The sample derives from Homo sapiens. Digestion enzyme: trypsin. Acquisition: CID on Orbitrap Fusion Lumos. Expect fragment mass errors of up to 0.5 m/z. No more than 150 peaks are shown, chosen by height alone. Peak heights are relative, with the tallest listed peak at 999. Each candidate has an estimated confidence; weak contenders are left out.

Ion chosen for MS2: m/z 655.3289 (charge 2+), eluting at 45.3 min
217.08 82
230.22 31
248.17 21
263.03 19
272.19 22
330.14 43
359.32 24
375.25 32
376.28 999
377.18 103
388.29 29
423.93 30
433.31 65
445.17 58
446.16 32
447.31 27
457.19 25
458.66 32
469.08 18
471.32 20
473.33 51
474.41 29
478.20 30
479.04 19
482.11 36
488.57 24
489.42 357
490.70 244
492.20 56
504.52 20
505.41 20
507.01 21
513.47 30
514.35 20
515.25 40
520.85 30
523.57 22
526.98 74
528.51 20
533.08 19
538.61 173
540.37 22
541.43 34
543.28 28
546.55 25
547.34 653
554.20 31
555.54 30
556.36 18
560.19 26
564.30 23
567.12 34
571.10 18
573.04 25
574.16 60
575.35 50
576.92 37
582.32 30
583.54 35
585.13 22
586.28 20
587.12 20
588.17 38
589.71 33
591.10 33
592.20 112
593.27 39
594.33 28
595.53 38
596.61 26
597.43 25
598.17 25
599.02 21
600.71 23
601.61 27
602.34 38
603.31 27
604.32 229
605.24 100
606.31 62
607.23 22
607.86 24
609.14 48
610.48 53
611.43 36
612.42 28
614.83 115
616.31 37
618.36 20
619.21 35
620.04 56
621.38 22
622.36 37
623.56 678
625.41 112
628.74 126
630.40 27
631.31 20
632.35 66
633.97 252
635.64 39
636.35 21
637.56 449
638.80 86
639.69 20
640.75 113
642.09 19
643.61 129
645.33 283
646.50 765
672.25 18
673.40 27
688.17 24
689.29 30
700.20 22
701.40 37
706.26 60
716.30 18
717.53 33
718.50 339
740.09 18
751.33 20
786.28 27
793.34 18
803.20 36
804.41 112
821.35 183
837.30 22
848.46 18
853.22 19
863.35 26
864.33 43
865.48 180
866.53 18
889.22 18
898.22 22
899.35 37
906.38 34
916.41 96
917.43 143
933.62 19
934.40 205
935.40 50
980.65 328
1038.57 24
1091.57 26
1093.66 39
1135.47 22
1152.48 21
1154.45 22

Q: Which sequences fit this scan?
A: SEIDM[+15.9949]NDIK[+229.1629], 99%

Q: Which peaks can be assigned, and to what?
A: 217.08 [b2]; 330.14 [b3]; 376.28 [y1]; 377.18 [y1 iso1]; 445.17 [b4]; 489.42 [y2]; 490.70 [y6^2]; 547.34 [y7^2]; 592.20 [b5]; 593.27 [b5 iso1]; 604.32 [y3]; 605.24 [y3 iso1]; 646.50 [p-18^2]; 689.29 [b6-17]; 701.40 [y4-17]; 706.26 [b6]; 718.50 [y4]; 821.35 [b7]; 865.48 [y5]; 866.53 [y5 iso1]; 916.41 [b8-18]; 917.43 [b8-17]; 934.40 [b8]; 935.40 [b8 iso1]; 980.65 [y6]; 1093.66 [y7]

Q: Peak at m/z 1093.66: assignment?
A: The peak at m/z 1093.66 belongs to y7, i.e. the last 7 residues (IDMNDIK), charge 1+.